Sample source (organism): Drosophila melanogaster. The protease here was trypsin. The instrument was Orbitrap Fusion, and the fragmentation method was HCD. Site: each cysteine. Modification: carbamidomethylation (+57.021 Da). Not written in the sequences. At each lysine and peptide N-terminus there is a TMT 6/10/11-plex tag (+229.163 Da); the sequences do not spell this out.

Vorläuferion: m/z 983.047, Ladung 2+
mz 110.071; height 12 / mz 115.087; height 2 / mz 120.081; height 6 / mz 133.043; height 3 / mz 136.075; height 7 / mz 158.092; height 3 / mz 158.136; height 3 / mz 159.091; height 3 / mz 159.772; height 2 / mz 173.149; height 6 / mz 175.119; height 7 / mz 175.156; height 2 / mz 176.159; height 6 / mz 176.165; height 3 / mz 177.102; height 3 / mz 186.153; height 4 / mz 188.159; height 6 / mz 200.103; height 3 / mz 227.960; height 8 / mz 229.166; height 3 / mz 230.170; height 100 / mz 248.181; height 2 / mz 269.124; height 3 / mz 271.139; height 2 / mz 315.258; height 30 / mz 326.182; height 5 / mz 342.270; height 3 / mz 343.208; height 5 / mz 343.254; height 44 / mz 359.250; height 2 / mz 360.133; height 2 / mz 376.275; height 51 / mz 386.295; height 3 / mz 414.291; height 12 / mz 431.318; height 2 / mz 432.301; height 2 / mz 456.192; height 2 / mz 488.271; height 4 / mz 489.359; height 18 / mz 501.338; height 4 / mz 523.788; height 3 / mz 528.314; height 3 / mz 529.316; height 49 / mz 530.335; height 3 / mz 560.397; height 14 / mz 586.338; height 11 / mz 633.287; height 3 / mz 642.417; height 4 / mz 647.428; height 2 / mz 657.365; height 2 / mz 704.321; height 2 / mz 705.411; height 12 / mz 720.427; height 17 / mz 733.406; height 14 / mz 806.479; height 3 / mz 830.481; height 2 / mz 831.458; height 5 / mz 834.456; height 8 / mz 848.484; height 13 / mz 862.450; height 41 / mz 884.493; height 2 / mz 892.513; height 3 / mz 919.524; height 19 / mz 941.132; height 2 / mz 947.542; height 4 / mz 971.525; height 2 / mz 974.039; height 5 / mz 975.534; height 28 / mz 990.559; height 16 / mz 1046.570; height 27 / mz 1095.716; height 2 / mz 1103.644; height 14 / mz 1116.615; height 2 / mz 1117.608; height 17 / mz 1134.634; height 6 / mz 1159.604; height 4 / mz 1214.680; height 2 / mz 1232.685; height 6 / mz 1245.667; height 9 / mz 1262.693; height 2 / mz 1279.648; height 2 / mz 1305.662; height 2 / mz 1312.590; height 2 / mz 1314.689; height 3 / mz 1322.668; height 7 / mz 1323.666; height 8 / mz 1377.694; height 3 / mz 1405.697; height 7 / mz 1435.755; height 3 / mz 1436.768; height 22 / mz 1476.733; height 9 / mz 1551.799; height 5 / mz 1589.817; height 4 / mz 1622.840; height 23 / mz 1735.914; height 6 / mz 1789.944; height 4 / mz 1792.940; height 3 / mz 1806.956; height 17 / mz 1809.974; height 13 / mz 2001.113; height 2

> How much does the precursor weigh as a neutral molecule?
That works out to 1964.079 Da: (m/z − 1.00728) × 2.

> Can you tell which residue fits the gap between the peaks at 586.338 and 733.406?
The interval measures 147.068 and matches phenylalanine (F), residue mass 147.068.

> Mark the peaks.
mz,ion
376.275,y1 +K
489.359,y2 +I
560.397,y3 +A
720.427,y4 +C
848.484,y5 +Q
919.524,y6 +A
990.559,y7 +A
1103.644,y8 +L
1232.685,y9 +E
1436.768,y11 +GF
1551.799,y12 +D
1622.840,y13 +A
343.254,b1 +I
414.291,b2 +A
529.316,b3 +D
586.338,b4 +G
733.406,b5 +F
862.450,b6 +E
975.534,b7 +L
1046.570,b8 +A
1117.608,b9 +A
1245.667,b10 +Q
1405.697,b11 +C
1476.733,b12 +A
1589.817,b13 +I
359.250,y1-NH3
831.458,y5-NH3
1214.680,y9-H2O
315.258,a1
386.295,a2
705.411,a5
834.456,a6
947.542,a7
1377.694,a11
974.039,parent-H2O(2+)
200.103,int. AQ
271.139,int. AAQ
360.133,int. AQC
120.081,imm. F
133.043,imm. C(cam)
230.170,whole tag

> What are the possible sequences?
IADGFELAAQCAIK
Confidence: 99%

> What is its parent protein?
T-complex protein 1 subunit epsilon (CCT5, Q7KKI0), residues 134 to 147 (shared; other genes: 1).